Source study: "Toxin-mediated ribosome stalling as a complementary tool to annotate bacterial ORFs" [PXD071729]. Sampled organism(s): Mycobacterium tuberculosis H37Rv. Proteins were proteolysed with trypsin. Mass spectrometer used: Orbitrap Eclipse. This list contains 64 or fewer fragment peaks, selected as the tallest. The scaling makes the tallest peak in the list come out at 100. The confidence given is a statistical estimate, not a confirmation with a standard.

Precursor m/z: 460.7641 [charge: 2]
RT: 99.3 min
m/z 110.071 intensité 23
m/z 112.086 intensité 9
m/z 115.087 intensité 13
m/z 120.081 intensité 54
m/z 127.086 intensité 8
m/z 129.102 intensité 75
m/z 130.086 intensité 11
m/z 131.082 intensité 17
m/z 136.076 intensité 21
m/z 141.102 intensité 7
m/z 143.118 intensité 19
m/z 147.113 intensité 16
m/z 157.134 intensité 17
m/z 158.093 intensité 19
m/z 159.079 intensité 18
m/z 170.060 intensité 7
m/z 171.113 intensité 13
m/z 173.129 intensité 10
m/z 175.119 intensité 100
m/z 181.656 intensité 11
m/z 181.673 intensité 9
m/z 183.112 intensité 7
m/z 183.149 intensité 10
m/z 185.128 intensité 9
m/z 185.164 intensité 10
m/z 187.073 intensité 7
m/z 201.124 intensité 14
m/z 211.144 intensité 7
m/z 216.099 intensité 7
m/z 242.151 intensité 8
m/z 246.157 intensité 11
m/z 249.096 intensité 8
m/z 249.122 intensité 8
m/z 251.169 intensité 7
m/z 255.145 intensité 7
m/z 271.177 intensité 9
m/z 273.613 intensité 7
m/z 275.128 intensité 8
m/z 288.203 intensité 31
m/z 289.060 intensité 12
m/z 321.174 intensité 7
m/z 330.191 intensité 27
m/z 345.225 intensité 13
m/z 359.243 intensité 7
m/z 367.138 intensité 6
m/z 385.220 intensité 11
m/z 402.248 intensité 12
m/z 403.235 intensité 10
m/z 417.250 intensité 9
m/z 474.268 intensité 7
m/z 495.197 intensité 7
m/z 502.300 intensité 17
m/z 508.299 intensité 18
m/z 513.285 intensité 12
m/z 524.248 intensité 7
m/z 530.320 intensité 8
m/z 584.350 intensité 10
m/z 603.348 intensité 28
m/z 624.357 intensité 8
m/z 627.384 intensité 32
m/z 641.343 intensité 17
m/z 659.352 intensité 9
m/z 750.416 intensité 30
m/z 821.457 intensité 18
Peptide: VAFTVLDR (prob. 0.98)
Calculated monoisotopic mass: 919.5127 Da | Error: +1.0 ppm | Matched intensity: 33% | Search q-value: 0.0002 | Source protein: ESX-3 secretion system protein EccC3 (eccC3, P9WNA9) | Location: 1133-1140 | Protein's organism: Mycobacterium tuberculosis | Order taken from the database: L6-D7
What each peak is:
m/z 110.071 intensité 23 unassigned
m/z 112.086 intensité 9 immonium R-17
m/z 115.087 intensité 13 unassigned
m/z 120.081 intensité 54 immonium F
m/z 127.086 intensité 8 unassigned
m/z 129.102 intensité 75 unassigned
m/z 130.086 intensité 11 unassigned
m/z 131.082 intensité 17 unassigned
m/z 136.076 intensité 21 unassigned
m/z 141.102 intensité 7 unassigned
m/z 143.118 intensité 19 a2
m/z 147.113 intensité 16 unassigned
m/z 157.134 intensité 17 unassigned
m/z 158.093 intensité 19 y1-17
m/z 159.079 intensité 18 unassigned
m/z 170.060 intensité 7 unassigned
m/z 171.113 intensité 13 b2
m/z 173.129 intensité 10 unassigned
m/z 175.119 intensité 100 y1
m/z 181.656 intensité 11 unassigned
m/z 181.673 intensité 9 unassigned
m/z 183.112 intensité 7 unassigned
m/z 183.149 intensité 10 unassigned
m/z 185.128 intensité 9 unassigned
m/z 185.164 intensité 10 unassigned
m/z 187.073 intensité 7 unassigned
m/z 201.124 intensité 14 unassigned
m/z 211.144 intensité 7 unassigned
m/z 216.099 intensité 7 unassigned
m/z 242.151 intensité 8 unassigned
m/z 246.157 intensité 11 unassigned
m/z 249.096 intensité 8 unassigned
m/z 249.122 intensité 8 unassigned
m/z 251.169 intensité 7 unassigned
m/z 255.145 intensité 7 unassigned
m/z 271.177 intensité 9 unassigned
m/z 273.613 intensité 7 unassigned
m/z 275.128 intensité 8 unassigned
m/z 288.203 intensité 31 unassigned
m/z 289.060 intensité 12 unassigned
m/z 321.174 intensité 7 unassigned
m/z 330.191 intensité 27 unassigned
m/z 345.225 intensité 13 unassigned
m/z 359.243 intensité 7 unassigned
m/z 367.138 intensité 6 unassigned
m/z 385.220 intensité 11 y3-18
m/z 402.248 intensité 12 unassigned
m/z 403.235 intensité 10 y3
m/z 417.250 intensité 9 unassigned
m/z 474.268 intensité 7 unassigned
m/z 495.197 intensité 7 unassigned
m/z 502.300 intensité 17 y4
m/z 508.299 intensité 18 unassigned
m/z 513.285 intensité 12 unassigned
m/z 524.248 intensité 7 unassigned
m/z 530.320 intensité 8 unassigned
m/z 584.350 intensité 10 unassigned
m/z 603.348 intensité 28 y5
m/z 624.357 intensité 8 unassigned
m/z 627.384 intensité 32 unassigned
m/z 641.343 intensité 17 unassigned
m/z 659.352 intensité 9 unassigned
m/z 750.416 intensité 30 y6
m/z 821.457 intensité 18 y7